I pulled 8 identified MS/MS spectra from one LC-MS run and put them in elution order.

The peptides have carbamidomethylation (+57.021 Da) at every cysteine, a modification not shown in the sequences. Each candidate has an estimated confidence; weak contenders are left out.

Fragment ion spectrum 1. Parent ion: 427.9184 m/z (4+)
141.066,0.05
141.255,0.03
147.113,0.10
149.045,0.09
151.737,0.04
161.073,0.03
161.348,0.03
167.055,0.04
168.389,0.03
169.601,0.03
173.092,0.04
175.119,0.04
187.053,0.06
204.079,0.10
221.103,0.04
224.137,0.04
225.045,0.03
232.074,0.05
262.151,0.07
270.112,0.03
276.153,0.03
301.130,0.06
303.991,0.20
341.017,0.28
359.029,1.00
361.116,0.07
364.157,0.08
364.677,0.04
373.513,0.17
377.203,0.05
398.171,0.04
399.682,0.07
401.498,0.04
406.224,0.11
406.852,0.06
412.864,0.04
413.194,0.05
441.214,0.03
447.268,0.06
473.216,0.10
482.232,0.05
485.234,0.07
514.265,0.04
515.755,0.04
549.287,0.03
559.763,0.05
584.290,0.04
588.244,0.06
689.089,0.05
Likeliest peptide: CAEENCFM[Oxidation]HHTEK (confident)
PTMs: oxidation on M8
Elemental formula: C68H101N21O25S3
Share of listed intensity explained: 17%
Cleavages seen: 8 of 12
Residues the ladder does not order: C1-A2, E4-C6, M8-H9
Peaks accounted for:
  147.113 y(1)
  204.079 a(2)
  232.074 b(2)
  276.153 y(2)
  361.116 b(3)
  377.203 y(3)
  399.682 y(6)++
  441.214 y(7)-CH4SO++
  473.216 y(7)++
  514.265 y(4)

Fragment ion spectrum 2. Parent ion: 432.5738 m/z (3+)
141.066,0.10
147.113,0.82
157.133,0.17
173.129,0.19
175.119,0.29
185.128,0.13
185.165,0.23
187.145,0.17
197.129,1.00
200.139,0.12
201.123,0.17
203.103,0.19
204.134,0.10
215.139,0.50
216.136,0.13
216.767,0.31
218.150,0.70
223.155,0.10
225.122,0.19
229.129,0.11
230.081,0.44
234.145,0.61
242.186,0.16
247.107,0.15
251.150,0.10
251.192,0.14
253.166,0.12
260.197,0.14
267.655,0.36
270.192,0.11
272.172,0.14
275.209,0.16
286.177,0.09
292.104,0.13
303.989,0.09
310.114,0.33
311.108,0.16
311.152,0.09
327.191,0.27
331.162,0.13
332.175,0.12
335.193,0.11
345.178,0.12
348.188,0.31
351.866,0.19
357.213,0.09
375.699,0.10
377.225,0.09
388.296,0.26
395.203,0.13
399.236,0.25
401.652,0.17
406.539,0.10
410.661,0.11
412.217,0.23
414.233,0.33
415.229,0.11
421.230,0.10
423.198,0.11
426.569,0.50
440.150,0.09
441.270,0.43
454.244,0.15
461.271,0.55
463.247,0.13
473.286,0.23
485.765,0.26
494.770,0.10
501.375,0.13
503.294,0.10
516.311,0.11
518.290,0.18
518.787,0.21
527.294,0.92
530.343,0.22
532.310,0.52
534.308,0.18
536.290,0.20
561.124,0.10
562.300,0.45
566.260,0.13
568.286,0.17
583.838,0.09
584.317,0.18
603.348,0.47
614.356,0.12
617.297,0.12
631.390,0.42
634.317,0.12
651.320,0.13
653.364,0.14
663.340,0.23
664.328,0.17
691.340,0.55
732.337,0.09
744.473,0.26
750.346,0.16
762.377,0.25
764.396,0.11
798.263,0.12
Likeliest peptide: ELGDHITNLRK (confident)
PTMs: none
Elemental formula: C55H94N18O18
Share of listed intensity explained: 24%
Cleavages seen: 7 of 10
Residues the ladder does not order: G3-D4, N8-R10
Peaks accounted for:
  147.113 y(1)
  200.139 y(3)-NH3++
  215.139 a(2)
  225.122 b(2)-H2O
  310.114 int GDH
  351.866 y(9)+++
  423.198 int LGDH
  426.569 precursor-H2O+++
  441.270 y(7)++
  518.290 y(9)-H2O++
  518.787 y(9)-NH3++
  527.294 y(9)++
  530.343 y(4)
  583.838 y(10)++
  631.390 y(5)
  744.473 y(6)
Likely also present: LREYEAALNSK (3+, m/z 431.90): y(2) 234.145, b(2) 270.192, y(3) 348.188, b(3) 399.236, y(4) 461.271, y(5) 532.310, b(4) 562.300, y(6) 603.348, b(5) 691.340, b(6) 762.377

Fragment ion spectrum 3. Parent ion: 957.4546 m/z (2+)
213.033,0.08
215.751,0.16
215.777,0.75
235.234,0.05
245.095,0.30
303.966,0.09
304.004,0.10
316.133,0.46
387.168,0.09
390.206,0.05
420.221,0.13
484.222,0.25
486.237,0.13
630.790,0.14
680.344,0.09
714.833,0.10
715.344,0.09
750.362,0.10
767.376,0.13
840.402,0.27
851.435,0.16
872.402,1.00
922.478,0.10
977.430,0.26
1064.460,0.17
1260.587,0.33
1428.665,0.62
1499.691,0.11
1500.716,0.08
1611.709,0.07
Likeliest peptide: AVPM[Oxidation]APAPVSPGSSNDSSAR (probable)
PTMs: oxidation on M4
Elemental formula: C78H128N24O30S
Share of listed intensity explained: 69%
Cleavages seen: 7 of 19
Residues the ladder does not order: A1-V2, P3-M4, P6-A7, P8-V9, P11-D16, S17-R20
Peaks accounted for:
  245.095 int PM[Oxidation]
  316.133 int PM[Oxidation]A
  387.168 int M[Oxidation]APA
  420.221 y(4)
  484.222 int PM[Oxidation]APA
  486.237 b(5)
  630.790 y(13)++
  714.833 y(15)++
  750.362 y(16)++
  840.402 y(18)-CH4SO++
  872.402 y(18)++
  977.430 y(10)
  1064.460 y(11)
  1260.587 y(13)
  1428.665 y(15)
  1499.691 y(16)

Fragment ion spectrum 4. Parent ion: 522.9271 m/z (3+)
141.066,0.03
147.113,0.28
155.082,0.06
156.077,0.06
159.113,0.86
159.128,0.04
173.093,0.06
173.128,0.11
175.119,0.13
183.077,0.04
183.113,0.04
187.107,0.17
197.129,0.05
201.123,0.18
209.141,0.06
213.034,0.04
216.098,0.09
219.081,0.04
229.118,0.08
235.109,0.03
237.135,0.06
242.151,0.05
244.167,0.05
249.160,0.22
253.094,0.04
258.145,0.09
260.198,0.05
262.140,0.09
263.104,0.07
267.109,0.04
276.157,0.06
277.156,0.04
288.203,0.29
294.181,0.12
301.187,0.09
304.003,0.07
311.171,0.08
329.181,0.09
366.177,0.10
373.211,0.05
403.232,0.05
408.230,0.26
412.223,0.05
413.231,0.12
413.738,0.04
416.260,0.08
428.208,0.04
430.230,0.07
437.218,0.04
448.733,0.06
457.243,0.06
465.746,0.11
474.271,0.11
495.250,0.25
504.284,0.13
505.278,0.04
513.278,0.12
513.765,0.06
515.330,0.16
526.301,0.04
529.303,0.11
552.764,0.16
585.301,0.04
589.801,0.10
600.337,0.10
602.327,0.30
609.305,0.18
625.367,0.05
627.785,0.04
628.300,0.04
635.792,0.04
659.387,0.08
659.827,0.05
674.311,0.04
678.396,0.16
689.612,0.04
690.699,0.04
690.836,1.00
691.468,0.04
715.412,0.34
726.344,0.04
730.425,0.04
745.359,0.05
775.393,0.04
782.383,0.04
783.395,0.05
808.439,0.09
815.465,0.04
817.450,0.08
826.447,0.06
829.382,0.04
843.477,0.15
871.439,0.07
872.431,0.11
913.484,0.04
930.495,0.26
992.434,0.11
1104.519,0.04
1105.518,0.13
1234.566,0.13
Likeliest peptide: SVYIDARDEELEK (confident)
PTMs: none
Elemental formula: C67H107N17O26
Share of listed intensity explained: 29%
Cleavages seen: 6 of 12
Residues the ladder does not order: S1-V2, A6-L11
Peaks accounted for:
  147.113 y(1)
  159.113 a(2)
  187.107 b(2)
  258.145 y(2)-H2O
  276.157 y(2)
  495.250 y(8)++
  552.764 y(9)++
  609.305 y(10)++
  690.836 y(11)++
  1104.519 y(9)
Likely also present: ISQLQADLR (2+, m/z 522.30): y(1) 175.119, b(2) 201.123, y(2) 288.203, b(3) 329.181, y(3) 403.232, y(4) 474.271, y(5) 602.327, y(6) 715.412

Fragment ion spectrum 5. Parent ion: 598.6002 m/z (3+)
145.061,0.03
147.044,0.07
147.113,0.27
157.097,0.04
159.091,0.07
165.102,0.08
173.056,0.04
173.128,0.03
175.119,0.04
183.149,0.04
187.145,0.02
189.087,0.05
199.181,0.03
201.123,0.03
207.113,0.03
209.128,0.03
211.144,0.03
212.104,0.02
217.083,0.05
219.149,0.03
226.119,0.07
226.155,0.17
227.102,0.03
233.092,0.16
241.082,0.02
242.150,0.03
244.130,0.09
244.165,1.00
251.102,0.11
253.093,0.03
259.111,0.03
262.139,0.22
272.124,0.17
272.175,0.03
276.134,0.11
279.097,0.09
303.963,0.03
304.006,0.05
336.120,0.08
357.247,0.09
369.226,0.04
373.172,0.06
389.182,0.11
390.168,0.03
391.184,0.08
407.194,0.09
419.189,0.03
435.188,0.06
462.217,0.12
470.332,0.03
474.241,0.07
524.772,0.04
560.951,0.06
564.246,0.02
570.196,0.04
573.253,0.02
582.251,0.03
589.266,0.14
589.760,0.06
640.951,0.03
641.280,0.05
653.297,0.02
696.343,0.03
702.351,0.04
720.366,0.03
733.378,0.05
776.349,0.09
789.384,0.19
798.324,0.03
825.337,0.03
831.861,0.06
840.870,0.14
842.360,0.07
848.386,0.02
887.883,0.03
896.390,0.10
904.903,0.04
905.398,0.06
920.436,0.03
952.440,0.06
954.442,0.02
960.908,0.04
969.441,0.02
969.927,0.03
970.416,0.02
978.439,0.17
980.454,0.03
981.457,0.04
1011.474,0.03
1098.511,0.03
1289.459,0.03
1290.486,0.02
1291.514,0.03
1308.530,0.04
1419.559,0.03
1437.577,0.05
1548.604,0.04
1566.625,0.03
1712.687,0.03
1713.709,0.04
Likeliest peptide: SEGGPGGNWYSLDNGGAR (probable)
PTMs: none
Elemental formula: C75H108N24O28
Share of listed intensity explained: 10%
Cleavages seen: 7 of 17
Residues the ladder does not order: S1-E2, G3-W9, N14-A17
Peaks accounted for:
  159.091 immonium W
  175.119 y(1)
  189.087 a(2)
  217.083 b(2)
  474.241 y(5)
  589.266 y(6)
  702.351 y(7)
  789.384 y(8)
  952.440 y(9)

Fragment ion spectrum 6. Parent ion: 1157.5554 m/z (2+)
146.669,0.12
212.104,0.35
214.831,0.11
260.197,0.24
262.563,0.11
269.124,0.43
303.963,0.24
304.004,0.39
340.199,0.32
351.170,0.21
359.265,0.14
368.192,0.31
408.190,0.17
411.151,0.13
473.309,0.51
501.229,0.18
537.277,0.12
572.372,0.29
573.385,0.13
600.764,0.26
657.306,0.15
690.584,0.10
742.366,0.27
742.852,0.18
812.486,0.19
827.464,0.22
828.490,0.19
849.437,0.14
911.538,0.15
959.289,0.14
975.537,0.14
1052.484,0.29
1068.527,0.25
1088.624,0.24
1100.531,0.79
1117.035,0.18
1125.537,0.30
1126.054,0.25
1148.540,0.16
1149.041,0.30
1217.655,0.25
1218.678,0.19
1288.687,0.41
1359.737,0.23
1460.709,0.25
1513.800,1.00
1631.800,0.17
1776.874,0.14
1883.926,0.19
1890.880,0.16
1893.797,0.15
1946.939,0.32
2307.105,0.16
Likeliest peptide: NPGVGNGDDEAAELM[Oxidation]QQVNVLK (confident)
PTMs: oxidation on M15
Elemental formula: C95H156N28O37S
Share of listed intensity explained: 48%
Cleavages seen: 14 of 21
Residues the ladder does not order: G5-E10, L21-K22
Peaks accounted for:
  212.104 b(2)
  260.197 y(2)
  269.124 b(3)
  340.199 a(4)
  351.170 b(4)-NH3
  359.265 y(3)
  368.192 b(4)
  408.190 b(5)-NH3
  473.309 y(4)
  572.372 y(5)
  828.490 y(7)
  975.537 y(8)
  1068.527 y(21)-CH4SO++
  1088.624 y(9)
  1100.531 y(21)++
  1148.540 precursor-H2O++
  1149.041 precursor-NH3++
  1217.655 y(10)
  1288.687 y(11)
  1359.737 y(12)
  1946.939 y(18)

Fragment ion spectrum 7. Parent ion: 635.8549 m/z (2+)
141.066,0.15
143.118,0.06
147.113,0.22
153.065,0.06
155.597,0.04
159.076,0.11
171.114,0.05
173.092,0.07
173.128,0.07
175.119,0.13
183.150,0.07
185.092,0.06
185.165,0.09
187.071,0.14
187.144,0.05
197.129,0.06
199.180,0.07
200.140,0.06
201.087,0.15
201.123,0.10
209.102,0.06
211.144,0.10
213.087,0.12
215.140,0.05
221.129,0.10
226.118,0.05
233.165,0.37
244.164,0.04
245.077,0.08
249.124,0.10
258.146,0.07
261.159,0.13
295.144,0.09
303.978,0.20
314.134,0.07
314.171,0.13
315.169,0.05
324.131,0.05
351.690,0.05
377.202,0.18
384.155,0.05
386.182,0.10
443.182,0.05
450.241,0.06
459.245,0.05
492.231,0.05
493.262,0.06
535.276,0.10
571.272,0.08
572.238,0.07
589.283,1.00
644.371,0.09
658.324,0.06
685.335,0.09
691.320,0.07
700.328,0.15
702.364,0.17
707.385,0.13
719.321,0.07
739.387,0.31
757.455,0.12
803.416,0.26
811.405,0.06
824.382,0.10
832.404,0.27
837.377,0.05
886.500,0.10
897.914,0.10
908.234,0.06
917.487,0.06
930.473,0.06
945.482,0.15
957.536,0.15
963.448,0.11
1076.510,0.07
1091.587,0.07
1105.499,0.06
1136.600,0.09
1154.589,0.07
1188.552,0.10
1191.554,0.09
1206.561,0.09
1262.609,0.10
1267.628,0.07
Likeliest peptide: AELAELEQLVR (probable)
PTMs: none
Elemental formula: C55H95N15O19
Share of listed intensity explained: 10%
Cleavages seen: 6 of 10
Residues the ladder does not order: A1-E2, E7-V10
Peaks accounted for:
  173.092 a(2)
  175.119 y(1)
  201.087 b(2)
  314.171 b(3)
  644.371 y(5)
  757.455 y(6)
  886.500 y(7)
  957.536 y(8)
Likely also present: LFTFHADICTLPDTEK (3+, m/z 636.65): y(1) 147.113, b(2) 261.159, y(3) 377.202, y(4) 492.231, y(5) 589.283, y(6) 702.364, y(7) 803.416, b(7) 832.404, b(8) 945.482, y(8) 963.448, y(10) 1191.554, b(10) 1206.561

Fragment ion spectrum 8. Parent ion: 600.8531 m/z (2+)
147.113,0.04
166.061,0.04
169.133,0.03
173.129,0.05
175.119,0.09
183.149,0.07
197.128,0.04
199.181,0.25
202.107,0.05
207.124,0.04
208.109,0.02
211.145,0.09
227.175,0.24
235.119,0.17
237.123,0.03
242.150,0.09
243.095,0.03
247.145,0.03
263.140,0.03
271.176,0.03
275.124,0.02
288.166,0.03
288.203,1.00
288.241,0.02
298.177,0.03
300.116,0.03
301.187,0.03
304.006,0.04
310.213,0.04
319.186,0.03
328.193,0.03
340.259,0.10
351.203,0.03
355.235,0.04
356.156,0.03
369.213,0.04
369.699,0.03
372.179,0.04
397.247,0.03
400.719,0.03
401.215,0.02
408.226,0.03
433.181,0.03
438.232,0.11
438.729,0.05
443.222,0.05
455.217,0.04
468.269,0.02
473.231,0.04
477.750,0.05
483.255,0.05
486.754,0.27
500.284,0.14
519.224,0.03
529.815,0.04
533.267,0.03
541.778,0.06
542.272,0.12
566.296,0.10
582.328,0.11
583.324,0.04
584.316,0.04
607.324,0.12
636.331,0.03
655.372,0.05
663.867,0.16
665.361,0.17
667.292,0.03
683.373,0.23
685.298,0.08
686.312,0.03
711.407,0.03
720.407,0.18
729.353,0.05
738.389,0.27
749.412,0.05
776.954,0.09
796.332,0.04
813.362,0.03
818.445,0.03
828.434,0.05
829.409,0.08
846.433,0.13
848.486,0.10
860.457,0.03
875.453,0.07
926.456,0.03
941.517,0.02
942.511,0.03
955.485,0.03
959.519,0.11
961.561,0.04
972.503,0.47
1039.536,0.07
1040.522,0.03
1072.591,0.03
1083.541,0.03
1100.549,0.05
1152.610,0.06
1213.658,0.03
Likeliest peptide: AAPLVLEVFNK (probable)
PTMs: none
Elemental formula: C57H93N13O15
Share of listed intensity explained: 4%
Cleavages seen: 7 of 10
Residues the ladder does not order: E7-V8, F9-N10
Peaks accounted for:
  147.113 y(1)
  408.226 y(3)
  529.815 y(9)++
  636.331 y(5)
  749.412 y(6)
  848.486 y(7)
  961.561 y(8)

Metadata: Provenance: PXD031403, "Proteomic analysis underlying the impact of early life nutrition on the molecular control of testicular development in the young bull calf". The sample originates from Bos taurus. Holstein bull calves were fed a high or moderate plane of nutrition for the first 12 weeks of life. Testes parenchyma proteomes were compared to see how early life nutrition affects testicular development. Sample conditions: material: testes parenchyma. Protease used: trypsin. Acquisition details: instrument Q Exactive, fragmentation HCD.